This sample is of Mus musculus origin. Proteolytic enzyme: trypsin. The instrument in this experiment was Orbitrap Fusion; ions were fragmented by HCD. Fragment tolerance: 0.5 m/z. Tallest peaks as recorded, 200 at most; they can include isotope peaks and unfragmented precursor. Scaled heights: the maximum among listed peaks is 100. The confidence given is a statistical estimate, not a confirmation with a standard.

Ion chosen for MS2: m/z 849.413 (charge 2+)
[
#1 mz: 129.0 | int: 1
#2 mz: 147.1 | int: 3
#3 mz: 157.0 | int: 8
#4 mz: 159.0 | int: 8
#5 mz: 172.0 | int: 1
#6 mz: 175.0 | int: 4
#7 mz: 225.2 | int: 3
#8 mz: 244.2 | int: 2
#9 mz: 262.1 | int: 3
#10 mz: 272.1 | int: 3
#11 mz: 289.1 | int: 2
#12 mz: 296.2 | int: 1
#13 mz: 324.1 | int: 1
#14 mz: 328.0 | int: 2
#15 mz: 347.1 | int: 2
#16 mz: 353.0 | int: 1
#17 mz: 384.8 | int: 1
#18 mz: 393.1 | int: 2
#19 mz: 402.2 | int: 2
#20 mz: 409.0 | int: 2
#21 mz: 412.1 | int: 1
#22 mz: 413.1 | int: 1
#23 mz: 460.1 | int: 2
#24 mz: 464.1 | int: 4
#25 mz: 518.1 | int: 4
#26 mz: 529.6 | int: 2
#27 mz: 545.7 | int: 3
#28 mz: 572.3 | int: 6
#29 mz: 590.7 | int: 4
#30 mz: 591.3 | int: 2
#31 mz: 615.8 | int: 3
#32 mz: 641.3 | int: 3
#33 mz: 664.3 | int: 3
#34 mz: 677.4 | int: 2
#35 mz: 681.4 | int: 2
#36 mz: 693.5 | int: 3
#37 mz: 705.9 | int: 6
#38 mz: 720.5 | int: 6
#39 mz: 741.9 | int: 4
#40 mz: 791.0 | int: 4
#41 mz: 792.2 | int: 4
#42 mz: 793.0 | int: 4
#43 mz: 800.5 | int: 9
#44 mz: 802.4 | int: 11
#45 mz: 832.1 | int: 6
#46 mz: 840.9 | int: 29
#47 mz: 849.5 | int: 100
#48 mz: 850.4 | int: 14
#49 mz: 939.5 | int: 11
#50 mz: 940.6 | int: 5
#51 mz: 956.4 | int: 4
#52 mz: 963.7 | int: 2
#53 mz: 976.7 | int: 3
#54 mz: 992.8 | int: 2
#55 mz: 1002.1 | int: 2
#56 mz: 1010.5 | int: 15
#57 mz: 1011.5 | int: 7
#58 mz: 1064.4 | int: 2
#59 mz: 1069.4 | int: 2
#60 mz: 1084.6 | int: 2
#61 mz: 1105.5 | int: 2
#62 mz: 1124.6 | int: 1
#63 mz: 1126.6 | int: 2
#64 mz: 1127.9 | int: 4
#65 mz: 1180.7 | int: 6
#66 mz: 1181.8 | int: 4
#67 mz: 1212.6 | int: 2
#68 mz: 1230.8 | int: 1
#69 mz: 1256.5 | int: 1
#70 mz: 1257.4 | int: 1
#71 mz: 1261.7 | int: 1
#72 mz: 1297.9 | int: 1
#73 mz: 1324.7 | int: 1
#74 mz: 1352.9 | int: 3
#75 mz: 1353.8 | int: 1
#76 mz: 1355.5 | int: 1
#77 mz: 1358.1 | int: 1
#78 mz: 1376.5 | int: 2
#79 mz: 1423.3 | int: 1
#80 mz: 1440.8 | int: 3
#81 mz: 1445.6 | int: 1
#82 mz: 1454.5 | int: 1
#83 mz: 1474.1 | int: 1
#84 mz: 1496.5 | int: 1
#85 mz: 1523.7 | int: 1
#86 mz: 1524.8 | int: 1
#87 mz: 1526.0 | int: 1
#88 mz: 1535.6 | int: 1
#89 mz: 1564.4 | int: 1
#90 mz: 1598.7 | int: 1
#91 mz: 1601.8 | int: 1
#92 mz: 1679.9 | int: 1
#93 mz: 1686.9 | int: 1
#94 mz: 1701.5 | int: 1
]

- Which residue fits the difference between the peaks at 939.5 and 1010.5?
  It works out to 71.0, which fits alanine (A) (residue mass 71.0).

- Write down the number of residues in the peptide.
  Length: 17 residues.

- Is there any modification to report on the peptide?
  No modification to report.

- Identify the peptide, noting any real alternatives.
  NGSSGDGIAHTEGILNR (0.99)

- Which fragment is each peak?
  157.0 = y1-H2O | 172.0 = b2 | 175.0 = y1 | 272.1 = y2-NH3 | 289.1 = y2 | 328.0 = b4-H2O | 402.2 = y3 | 518.1 = b6 | 572.3 = y5 | 590.7 = y11++ | 720.5 = y14++ | 802.4 = y7 | 939.5 = y8 | 940.6 = y8 M+1 | 1010.5 = y9 | 1011.5 = y9 M+1 | 1105.5 = y10-H2O | 1126.6 = b12 | 1180.7 = y11 | 1181.8 = y11 M+1 | 1352.9 = y13 | 1353.8 = y13 M+1 | 1523.7 = b16

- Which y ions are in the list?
  y1, y2, y3, y5, y7, y8, y9, y11, y13 and y14.

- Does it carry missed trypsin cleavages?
  None.

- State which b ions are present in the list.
  b2, b6, b12 and b16.